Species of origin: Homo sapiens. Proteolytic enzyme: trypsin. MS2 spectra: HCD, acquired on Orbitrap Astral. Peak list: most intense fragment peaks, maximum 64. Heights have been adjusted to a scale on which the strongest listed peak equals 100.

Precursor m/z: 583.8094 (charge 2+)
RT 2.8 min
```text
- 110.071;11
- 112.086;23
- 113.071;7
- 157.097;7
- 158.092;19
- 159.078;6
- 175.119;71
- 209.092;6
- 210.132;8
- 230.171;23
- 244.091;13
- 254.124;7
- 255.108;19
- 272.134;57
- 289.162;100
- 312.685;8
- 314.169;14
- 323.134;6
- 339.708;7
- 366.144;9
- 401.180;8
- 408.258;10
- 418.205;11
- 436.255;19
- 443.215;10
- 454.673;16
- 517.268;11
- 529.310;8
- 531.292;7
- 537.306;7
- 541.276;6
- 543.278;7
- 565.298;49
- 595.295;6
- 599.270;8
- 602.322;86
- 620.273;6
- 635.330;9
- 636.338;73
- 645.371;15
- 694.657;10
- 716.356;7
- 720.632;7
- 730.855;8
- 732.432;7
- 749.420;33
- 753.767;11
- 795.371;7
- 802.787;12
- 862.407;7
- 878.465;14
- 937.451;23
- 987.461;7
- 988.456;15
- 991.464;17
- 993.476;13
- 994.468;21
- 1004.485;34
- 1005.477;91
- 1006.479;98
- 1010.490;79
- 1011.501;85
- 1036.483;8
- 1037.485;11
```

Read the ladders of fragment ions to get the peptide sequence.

Precursor m/z = 583.8094, charge = 2+, neutral mass = 1165.604 Da.

With water plus a proton (19.018) as the starting point, the y ladder from the C-terminus reads:
y1 175.119: +156.101 = R
y2 289.162: +114.043 = N
y3 418.205: +129.043 = E
y4 531.292: +113.087 = L/I
y5 602.322: +71.030 = A
Last y ion to whole peptide (MH+): 564.29 = possibly E + M, after taking off the terminal +304.21

Take a proton (1.007) as the start and read the b series from the N-terminus:
b1 436.255: +435.248 = M with the terminal +304.21
b2 565.298: +129.043 = E
b3 636.338: +71.040 = A
b4 749.420: +113.082 = L/I
b5 878.465: +129.045 = E
From the last b ion up to MH+ less water: 270.14 = possibly N + R

The sequence assigned to this spectrum is (+304.21)-MEALENR, and its computed mass is 1165.609 Da. Caveat: nothing in these steps tells L from I.

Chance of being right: 0.99
Interpreted peaks: 289.162 -> y2; 602.322 -> y5; 636.338 -> b3; 175.119 -> y1; 272.134 -> y2-NH3; 565.298 -> b2; 749.420 -> b4; 112.086 -> immonium R-NH3; 436.255 -> b1; 158.092 -> y1-NH3; 314.169 -> int(EAL); 878.465 -> b5; 418.205 -> y3; 408.258 -> a1; 443.215 -> int(EALE); 401.180 -> y3-NH3; 531.292 -> y4; 537.306 -> a2